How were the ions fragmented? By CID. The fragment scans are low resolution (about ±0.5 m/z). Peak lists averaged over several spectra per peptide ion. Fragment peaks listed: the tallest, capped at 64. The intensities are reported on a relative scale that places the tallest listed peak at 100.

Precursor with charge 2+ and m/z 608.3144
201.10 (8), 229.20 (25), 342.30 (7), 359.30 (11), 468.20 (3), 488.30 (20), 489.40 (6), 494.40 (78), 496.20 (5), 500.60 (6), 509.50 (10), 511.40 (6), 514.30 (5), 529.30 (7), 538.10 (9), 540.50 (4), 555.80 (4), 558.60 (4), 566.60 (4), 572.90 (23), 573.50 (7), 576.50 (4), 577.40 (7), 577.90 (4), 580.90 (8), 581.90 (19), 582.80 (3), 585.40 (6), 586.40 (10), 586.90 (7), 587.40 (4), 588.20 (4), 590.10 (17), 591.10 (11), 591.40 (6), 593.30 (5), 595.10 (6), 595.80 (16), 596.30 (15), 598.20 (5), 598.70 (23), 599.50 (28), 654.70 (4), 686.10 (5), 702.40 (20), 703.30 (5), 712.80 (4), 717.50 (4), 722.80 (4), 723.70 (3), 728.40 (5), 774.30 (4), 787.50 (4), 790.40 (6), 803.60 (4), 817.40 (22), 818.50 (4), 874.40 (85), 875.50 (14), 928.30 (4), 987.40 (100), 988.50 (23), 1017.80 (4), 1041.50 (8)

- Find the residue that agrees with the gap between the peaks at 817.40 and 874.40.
  The gap equals 57.00 and corresponds to glycine (G), which has a residue mass of 57.02.

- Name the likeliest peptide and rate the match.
  VEIGDVDEALR - 99%

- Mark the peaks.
  m/z 359.30: y3 +ALR
m/z 488.30: y4 +E
m/z 702.40: y6 +VD
m/z 817.40: y7 +D
m/z 874.40: y8 +G
m/z 987.40: y9 +I
m/z 494.40: y9++
m/z 229.20: b2 +VE
m/z 514.30: b5 +IGD
m/z 728.40: b7 +VD
m/z 1041.50: b10 +EAL
m/z 496.20: b5-H2O
m/z 201.10: a2
m/z 599.50: prec-H2O++
m/z 489.40: y4 iso1
m/z 703.30: y6 iso1
m/z 818.50: y7 iso1
m/z 875.50: y8 iso1
m/z 988.50: y9 iso1

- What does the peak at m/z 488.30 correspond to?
  m/z 488.30 is y4: the last 4 residues (EALR), charge 1+.

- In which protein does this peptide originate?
  DNA replication licensing factor mcm7 (mcm7, O75001), residues 651 to 661.

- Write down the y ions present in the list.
  y3, y4, y6, y7, y8 and y9.

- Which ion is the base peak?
  m/z 987.40 is labelled y9, which refers to the last 9 residues (IGDVDEALR), charge 1+.